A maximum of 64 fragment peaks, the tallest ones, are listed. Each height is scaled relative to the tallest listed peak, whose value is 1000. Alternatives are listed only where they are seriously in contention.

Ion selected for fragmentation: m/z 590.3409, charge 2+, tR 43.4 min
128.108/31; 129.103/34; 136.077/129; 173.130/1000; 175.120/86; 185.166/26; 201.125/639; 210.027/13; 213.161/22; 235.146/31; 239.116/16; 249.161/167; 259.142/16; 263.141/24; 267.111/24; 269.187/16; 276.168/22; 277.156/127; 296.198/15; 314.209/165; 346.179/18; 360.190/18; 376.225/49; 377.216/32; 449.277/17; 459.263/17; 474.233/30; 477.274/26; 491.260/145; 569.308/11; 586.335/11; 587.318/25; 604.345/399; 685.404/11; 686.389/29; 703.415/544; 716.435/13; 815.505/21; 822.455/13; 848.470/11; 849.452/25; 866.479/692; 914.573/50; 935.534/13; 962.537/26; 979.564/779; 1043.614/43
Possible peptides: {"TVLYVLNTTR": "near certain"}
Bonds covered: 8 of 9
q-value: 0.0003
Precursor neutral mass: 1178.667 Da
Specificity: one end was not made by the enzyme
Order not shown by the fragments: T1-V2
Peaks accounted for:
128.108/31 = n/a; 129.103/34 = n/a; 136.077/129 = imm Y; 173.130/1000 = a2; 175.120/86 = y1; 185.166/26 = internal VL-CO; 201.125/639 = b2; 210.027/13 = n/a; 213.161/22 = internal VL; 235.146/31 = internal YV-CO; 239.116/16 = n/a; 249.161/167 = internal LY-CO; 259.142/16 = y2-NH3; 263.141/24 = internal YV; 267.111/24 = n/a; 269.187/16 = n/a; 276.168/22 = y2; 277.156/127 = internal LY; 296.198/15 = b3-H2O; 314.209/165 = b3; 346.179/18 = n/a; 360.190/18 = y3-NH3; 376.225/49 = internal VLY; 377.216/32 = y3; 449.277/17 = a4; 459.263/17 = b4-H2O; 474.233/30 = y4-NH3; 477.274/26 = b4; 491.260/145 = y4; 569.308/11 = n/a; 586.335/11 = y5-H2O; 587.318/25 = y5-NH3; 604.345/399 = y5; 685.404/11 = y6-H2O; 686.389/29 = y6-NH3; 703.415/544 = y6; 716.435/13 = n/a; 815.505/21 = n/a; 822.455/13 = n/a; 848.470/11 = y7-H2O; 849.452/25 = y7-NH3; 866.479/692 = y7; 914.573/50 = n/a; 935.534/13 = n/a; 962.537/26 = y8-NH3; 979.564/779 = y8; 1043.614/43 = n/a

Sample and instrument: Digestion was done with trypsin. Fragmentation was carried out by HCD, with Orbitrap Exploris 480 as the instrument.